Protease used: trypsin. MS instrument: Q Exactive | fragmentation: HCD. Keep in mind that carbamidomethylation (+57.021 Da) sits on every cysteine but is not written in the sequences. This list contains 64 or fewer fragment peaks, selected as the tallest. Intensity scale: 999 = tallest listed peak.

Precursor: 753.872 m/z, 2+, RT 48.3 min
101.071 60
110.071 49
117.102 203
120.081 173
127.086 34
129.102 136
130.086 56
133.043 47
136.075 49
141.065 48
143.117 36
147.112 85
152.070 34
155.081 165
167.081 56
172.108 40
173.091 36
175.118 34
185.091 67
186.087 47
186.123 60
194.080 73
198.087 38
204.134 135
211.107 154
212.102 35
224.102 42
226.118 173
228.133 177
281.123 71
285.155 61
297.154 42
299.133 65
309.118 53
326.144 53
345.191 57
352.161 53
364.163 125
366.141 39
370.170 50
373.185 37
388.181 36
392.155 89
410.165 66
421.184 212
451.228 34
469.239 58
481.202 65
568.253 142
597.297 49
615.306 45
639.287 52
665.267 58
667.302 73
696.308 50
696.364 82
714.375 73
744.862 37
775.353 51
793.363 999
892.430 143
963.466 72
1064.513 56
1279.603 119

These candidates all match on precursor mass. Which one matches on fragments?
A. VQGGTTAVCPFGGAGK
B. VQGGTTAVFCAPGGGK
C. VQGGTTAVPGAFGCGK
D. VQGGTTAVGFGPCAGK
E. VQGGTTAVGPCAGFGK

Option: C; peptide: VQGGTTAVPGAFGCGK. In terms of matched b and y ions, the counts are 11 for A, 11 for B, 16 for C, 11 for D and 12 for E.

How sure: 99%
Matched peaks:
101.071	Imm-Q
120.081	Imm-F
127.086	int. PG-28
129.102	y1-18
130.086	y1-17
133.043	Imm-C(cam)
147.112	y1
155.081	int. PG
173.091	int. TA
186.087	int. QG
186.123	y2-18
204.134	y2
211.107	b2-17
226.118	int. PGA
228.133	b2
285.155	b3
364.163	y3
373.185	int. PGAF
421.184	y4
568.253	y5
597.297	b7-18
615.306	b7
639.287	y6
696.308	y7
696.364	b8-18
714.375	b8
744.862	parent-18^2
793.363	y8
892.430	y9
963.466	y10
1064.513	y11
1279.603	y14